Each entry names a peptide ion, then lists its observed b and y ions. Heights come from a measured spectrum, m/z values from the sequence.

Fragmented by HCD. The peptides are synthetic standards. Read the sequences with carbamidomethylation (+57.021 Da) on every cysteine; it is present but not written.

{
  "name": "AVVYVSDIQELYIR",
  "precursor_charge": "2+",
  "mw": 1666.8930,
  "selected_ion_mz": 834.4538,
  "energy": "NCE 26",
  "moz": [171.11,175.12,270.18,288.20,433.24,451.27,532.31,564.35,568.80,618.34,619.34,693.39,699.87,734.37,749.40,821.45,847.46,934.54,975.51,1049.56,1104.56,1136.59,1217.64,1235.66,1398.73,1497.79],
  "rel": [224,71,435,75,410,179,140,82,14,32,32,117,77,44,36,292,41,159,6,234,24,1000,25,442,251,50],
  "assignment": ["b2","y1","b3","y2","b4","y3","b5","y4","y9^2","y10^2","b6","y5","y11^2","b7","y12^2","y6","b8","y7","b9","y8","b10","y9","b11","y10","y11","y12"]
}

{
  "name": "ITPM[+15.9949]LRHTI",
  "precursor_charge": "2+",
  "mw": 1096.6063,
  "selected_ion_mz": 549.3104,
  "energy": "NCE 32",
  "moz": [132.10,215.14,233.15,370.21,393.72,433.24,442.24,483.76,492.77,526.31,639.39,728.41,786.43,865.47,883.48,984.53],
  "rel": [7,198,68,17,20,218,1000,49,165,38,95,7,69,35,597,29],
  "assignment": ["y1","b2","y2","y3","y6^2","b7^2","y7^2","b8^2","y8^2","y4","y5","b6","y6","b7","y7","y8"]
}

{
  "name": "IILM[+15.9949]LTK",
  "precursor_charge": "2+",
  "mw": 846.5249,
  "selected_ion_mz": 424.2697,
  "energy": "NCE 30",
  "moz": [147.11,227.18,248.16,311.19,340.26,361.24,367.73,487.29,508.28,621.36,734.45],
  "rel": [70,182,123,8,14,173,12,36,150,1000,396],
  "assignment": ["y1","b2","y2","y5^2","b3","y3","y6^2","b4","y4","y5","y6"]
}

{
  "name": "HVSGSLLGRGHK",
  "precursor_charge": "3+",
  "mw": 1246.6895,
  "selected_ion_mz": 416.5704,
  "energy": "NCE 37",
  "moz": [147.11,237.13,284.17,468.22,506.29,554.32,667.40],
  "rel": [600,1000,118,346,153,698,676],
  "assignment": ["y1","b2","y2","b5","y10^2","y5","y6"]
}